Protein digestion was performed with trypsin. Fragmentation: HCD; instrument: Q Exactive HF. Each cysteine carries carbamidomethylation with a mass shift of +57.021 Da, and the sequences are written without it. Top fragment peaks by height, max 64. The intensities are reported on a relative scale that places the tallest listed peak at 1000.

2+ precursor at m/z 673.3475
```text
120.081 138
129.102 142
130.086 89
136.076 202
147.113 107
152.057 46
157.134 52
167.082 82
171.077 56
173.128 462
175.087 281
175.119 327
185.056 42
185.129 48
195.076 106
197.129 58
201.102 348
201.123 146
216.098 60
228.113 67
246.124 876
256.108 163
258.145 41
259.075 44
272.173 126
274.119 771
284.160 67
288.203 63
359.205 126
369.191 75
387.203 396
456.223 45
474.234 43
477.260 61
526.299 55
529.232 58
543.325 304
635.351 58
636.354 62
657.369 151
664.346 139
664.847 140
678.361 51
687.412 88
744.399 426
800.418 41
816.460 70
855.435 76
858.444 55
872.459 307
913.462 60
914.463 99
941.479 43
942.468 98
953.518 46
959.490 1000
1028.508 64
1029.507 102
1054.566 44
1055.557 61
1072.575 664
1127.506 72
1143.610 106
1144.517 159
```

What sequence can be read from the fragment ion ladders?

The precursor is at m/z 673.3475, its charge is 2+, and its neutral mass is 1344.680 Da.

y ions in order from the C-terminus, measured from water plus a proton (19.018):
y1 175.119: +156.101 = R
y2 288.203: +113.084 = L/I
y ion 543.325: +255.122 = a gap (residues unknown)
y ion 657.369: +114.044 = N
y ion 744.399: +87.030 = S
y ion 872.459: +128.060 = Q
y ion 959.490: +87.031 = S
y ion 1072.575: +113.085 = L/I
y ion 1143.610: +71.035 = A
Gap between the last y ion and the whole peptide (MH+): 202.08 = a gap (could be A + M, or D + S, or T + T, in either order)

b series, N-terminal residue first, counted from a proton (1.007):
b2 274.119: +273.112 = a gap (could be C(+57.02) + L/I, or S + W, in either order)
b3 387.203: +113.084 = L/I
b4 474.234: +87.031 = S

Partial sequence: [202.08]ALSQSN[255.122]LR. L is written for L/I.

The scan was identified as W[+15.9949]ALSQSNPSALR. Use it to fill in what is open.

Gap 202.08 -> W[+15.9949] (202.074)
Gap 255.122 -> PSA (255.122)
Calculated mass 1344.679 Da; observed 1344.680 Da.

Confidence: 0.90
Peak labels: 959.490 [y(9)] | 246.124 [a(2)] | 274.119 [b(2)] | 1072.575 [y(10)] | 173.128 [int LS-28] | 744.399 [y(7)] | 387.203 [b(3)] | 175.119 [y(1)] | 872.459 [y(8)] | 543.325 [y(5)] | 175.087 [a(1)] | 256.108 [b(2)-18] | 657.369 [y(6)] | 201.123 [int LS] | 664.847 [p-18^2 13C] | 664.346 [p-18^2] | 359.205 [a(3)] | 1143.610 [y(11)] | 942.468 [y(9)-17] | 855.435 [y(8)-17] | 369.191 [b(3)-18] | 288.203 [y(2)] | 1055.557 [y(10)-17] | 216.098 [int SQ] | 526.299 [y(5)-17] | 157.134 [int AL-28] | 185.129 [int AL] | 456.223 [b(4)-18] | 1054.566 [y(10)-18] | 474.234 [b(4)] | 941.479 [y(9)-18]